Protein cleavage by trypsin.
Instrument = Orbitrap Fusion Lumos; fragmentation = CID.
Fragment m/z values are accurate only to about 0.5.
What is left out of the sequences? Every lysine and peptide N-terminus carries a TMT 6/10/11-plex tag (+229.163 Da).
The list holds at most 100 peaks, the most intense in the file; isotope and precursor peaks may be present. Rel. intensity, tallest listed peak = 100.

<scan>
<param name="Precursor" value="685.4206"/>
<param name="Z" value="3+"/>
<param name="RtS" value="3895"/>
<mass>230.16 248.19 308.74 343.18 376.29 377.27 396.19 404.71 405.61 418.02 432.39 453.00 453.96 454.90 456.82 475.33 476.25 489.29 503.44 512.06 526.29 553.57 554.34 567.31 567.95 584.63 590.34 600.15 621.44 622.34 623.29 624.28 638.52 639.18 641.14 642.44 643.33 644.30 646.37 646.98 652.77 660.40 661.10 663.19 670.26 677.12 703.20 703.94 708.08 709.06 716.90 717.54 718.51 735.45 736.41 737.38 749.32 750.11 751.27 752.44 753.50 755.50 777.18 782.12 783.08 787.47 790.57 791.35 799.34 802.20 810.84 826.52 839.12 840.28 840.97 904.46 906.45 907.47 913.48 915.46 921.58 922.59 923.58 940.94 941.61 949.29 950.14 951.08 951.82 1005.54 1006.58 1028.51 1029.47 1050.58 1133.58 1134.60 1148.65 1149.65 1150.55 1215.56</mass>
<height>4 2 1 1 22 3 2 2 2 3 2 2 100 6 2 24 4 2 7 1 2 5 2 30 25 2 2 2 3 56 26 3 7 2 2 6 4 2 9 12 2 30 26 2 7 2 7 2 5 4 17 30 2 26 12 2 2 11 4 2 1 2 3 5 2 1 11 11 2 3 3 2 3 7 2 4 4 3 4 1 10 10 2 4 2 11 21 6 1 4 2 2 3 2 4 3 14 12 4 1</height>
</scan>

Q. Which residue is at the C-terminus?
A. K, lysine.

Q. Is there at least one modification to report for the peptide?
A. No modification to report.

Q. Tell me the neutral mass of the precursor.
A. From (m/z − 1.00728) × 3 we get 2053.240 Da.

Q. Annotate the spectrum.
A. y1 (376.29), y1 isotope (377.27), b3++ (396.19), b4++ (453.96), y2 (475.33), y2 isotope (476.25), b5++ (503.44), b6++ (567.31), y3 (622.34), y3 isotope (623.29), b7++ (660.40), b8++ (716.90), y4 (735.45), y4 isotope (736.41), b9++ (790.57), y5-NH3 (904.46), b4 (906.45), y5 (921.58), b5 (1005.54), b5 isotope (1006.58), b6 (1133.58), b6 isotope (1134.60), y7 (1148.65), y7 isotope (1149.65)

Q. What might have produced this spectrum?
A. {"GKFDVQWIFVK": "99%"}

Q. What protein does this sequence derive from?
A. YTH domain-containing family protein 1 (YTHDF1, Q9BYJ9), residues 472 to 482.

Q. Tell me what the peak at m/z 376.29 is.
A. m/z 376.29 = y1; the last residue (K), charge 1+.

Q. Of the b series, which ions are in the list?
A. b3, b4, b5, b6, b7, b8 and b9.